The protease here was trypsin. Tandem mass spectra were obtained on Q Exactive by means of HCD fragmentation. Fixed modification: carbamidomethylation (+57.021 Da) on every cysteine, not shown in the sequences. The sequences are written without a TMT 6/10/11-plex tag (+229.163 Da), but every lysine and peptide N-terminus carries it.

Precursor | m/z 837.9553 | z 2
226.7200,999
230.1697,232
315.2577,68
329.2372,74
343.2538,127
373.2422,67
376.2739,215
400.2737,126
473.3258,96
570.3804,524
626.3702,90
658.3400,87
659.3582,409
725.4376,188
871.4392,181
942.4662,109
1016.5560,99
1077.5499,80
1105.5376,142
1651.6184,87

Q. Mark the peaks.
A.
mz,ion
230.1697,cleaved tag
315.2577,a1+
343.2538,b1+
376.2739,y1+
473.3258,y2+
570.3804,y3+
659.3582,b4+
871.4392,b6+
942.4662,b7+
1016.5560,y7+
1077.5499,a8+
1105.5376,b8+

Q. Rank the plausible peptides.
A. LSNDPDAYPPK (0.99)